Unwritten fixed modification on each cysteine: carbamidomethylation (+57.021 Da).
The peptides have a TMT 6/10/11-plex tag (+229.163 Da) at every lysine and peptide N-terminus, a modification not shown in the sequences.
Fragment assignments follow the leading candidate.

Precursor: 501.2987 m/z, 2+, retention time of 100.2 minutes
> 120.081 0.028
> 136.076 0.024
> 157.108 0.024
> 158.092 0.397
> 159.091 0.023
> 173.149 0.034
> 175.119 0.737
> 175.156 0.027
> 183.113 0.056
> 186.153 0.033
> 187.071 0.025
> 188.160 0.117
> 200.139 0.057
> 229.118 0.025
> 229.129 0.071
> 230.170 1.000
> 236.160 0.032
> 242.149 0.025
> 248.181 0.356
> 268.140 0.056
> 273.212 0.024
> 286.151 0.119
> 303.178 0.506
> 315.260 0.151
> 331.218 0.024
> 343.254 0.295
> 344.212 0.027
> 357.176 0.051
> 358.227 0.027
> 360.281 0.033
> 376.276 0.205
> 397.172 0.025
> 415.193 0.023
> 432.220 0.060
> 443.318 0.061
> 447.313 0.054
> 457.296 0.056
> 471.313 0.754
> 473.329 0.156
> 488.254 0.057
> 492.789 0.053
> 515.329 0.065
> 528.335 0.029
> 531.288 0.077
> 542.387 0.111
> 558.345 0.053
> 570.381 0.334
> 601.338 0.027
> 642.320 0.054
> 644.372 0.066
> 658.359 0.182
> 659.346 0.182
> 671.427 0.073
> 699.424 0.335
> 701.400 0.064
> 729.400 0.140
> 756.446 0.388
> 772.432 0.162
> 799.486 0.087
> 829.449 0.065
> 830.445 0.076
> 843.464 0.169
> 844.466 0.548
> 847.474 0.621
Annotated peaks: 157.108: y_1-H2O, 158.092: y_1-NH3, 175.119: y_1, 187.071: int EG, 229.118: int VE, 229.129: y_2-NH3, 230.170: intact tag, 286.151: y_3-NH3, 303.178: y_3, 315.260: a_1, 343.254: b_1, 357.176: int QVE, 415.193: y_4-NH3, 432.220: y_4, 443.318: a_2, 471.313: b_2, 492.789: p-NH3++, 531.288: y_5, 542.387: a_3, 570.381: b_3, 642.320: y_6-NH3, 659.346: y_6, 671.427: a_4, 699.424: b_4, 756.446: b_5
ID: LQVEGAR (prob. 99%)
Mods: only the fixed ones | Calculated mass: 1000.5868 Da | Error: -4.0 ppm | Explained intensity: 60% | Cleavages seen: 6 of 6 | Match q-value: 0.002 | Protein match: Sialoadhesin (SIGLEC1, Q9BZZ2) | Protein positions: 1440-1446 | Protein's organism: Homo sapiens
Probably co-isolated: EELGAVR (2+), giving 488.254: b_2, 515.329: y_5, 601.338: b_3, 644.372: y_6, 658.359: b_4, 729.400: b_5

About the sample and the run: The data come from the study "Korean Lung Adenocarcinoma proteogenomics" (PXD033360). Sample species: Homo sapiens. Sample details: material: lung tissue; clinical group: never-smoker lung adenocarcinoma without EGFR or ALK alteration; extract: tryptic peptides, high-pH reversed-phase fraction, global proteome; fraction: 15. Digestion: trypsin. For these measurements the instrument was Q Exactive and fragmentation was done by HCD.